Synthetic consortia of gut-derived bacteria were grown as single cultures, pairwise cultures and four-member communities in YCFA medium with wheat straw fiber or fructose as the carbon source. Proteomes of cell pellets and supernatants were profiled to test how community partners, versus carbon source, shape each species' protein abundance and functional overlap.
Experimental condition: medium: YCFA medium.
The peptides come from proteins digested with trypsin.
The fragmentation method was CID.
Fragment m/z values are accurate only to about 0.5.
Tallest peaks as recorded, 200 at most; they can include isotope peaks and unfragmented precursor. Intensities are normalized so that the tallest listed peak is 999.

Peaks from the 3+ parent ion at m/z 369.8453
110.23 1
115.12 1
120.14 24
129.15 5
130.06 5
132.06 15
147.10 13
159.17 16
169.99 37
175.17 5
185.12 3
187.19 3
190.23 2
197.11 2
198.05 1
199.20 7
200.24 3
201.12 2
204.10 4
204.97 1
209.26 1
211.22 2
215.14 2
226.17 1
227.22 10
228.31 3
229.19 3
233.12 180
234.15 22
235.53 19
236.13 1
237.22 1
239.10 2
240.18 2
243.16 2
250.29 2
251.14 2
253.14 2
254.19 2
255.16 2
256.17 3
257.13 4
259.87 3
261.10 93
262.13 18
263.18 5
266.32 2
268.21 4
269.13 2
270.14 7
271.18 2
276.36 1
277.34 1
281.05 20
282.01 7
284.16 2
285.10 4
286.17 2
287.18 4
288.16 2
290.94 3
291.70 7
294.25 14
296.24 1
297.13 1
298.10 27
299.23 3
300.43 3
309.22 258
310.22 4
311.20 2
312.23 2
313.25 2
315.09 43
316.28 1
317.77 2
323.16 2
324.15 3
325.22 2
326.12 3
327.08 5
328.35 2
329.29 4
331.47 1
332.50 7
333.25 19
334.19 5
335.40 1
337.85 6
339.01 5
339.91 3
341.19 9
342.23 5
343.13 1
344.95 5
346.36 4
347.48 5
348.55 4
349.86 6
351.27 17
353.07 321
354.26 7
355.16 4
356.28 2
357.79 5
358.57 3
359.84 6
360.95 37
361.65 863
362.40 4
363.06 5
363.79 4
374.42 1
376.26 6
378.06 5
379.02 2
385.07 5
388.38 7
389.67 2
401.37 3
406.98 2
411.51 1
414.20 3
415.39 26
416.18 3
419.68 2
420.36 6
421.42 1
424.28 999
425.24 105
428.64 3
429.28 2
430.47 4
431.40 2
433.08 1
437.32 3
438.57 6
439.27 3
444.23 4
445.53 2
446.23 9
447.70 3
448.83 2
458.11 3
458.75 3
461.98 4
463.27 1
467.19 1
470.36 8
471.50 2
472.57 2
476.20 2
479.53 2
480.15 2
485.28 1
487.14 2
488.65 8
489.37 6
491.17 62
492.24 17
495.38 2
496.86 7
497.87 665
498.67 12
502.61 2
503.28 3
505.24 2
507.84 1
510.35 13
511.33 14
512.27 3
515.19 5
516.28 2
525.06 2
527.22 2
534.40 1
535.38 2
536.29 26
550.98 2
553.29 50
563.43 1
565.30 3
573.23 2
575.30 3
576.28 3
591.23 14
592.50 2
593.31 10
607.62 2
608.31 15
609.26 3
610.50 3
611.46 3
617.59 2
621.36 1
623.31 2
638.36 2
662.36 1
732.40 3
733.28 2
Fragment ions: 309.22 (y(5)++) | 424.28 (y(7)++ +DD) | 497.87 (y(8)++ +F) | 261.10 (b(2) +LF) | 491.17 (b(4) +DD) | 315.09 (y(3)-H2O) | 233.12 (a(2)) | 120.14 (Imm-F) | 492.24 (b(4) isotope)
Likeliest peptide: LFDDFHASR
Confidence: firm, 99%
Modified residues: none
Formula: C50H70N14O15
Calculated mass: 1106.5145 Da
Bond coverage: 3 of 8
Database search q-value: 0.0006
Protein: Uncharacterized protein, UPF0371 family (SAMN02745229_00002, A0A1M5PIV7)
Observed mass: 1106.514 Da